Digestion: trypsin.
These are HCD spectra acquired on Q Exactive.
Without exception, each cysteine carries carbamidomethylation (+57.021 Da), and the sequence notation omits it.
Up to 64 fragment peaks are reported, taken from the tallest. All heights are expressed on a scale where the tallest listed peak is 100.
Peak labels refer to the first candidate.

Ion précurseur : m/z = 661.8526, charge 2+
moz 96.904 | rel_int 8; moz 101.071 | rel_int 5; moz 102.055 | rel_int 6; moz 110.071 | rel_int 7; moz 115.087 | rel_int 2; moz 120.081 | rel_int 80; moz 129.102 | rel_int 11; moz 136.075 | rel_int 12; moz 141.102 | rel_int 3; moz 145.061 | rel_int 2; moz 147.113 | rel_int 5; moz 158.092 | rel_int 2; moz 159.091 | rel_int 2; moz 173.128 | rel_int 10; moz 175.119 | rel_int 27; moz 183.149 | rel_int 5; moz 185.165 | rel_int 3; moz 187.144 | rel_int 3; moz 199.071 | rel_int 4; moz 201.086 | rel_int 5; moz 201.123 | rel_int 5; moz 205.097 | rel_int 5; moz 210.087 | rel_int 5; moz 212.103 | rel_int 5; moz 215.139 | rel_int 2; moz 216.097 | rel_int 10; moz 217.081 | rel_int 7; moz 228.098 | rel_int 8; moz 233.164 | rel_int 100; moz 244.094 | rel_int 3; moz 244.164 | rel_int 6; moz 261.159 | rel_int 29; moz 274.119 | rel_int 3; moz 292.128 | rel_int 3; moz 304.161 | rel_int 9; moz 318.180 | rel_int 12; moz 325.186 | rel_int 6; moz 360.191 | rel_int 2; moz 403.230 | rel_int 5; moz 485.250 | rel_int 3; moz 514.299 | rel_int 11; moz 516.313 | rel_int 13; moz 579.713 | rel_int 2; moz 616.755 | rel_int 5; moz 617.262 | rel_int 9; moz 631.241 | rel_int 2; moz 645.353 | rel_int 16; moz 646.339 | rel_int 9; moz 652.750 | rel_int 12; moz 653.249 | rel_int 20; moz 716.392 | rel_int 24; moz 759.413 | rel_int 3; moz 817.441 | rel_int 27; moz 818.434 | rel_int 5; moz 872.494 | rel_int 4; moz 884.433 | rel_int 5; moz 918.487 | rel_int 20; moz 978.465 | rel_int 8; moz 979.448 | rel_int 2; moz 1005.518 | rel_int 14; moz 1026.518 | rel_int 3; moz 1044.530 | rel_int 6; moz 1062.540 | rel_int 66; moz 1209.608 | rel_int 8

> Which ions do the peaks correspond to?
175.119: y(1); 304.161: y(2); 403.230: y(3); 516.313: y(4); 645.353: y(5); 716.392: y(6); 817.441: y(7); 918.487: y(8); 1005.518: y(9); 1062.540: y(10); 1209.608: y(11); 261.159: b(2); 318.180: b(3); 158.092: y(1)-NH3; 1044.530: y(10)-H2O; 233.164: a(2); 145.061: internal GS; 201.086: internal AE; 205.097: internal FG; 274.119: internal FGS-H2O; 292.128: internal FGS; 102.055: immonium E; 120.081: immonium F

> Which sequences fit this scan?
LFGSTTAELVER
Confidence: near certain, 99%
Other contenders: none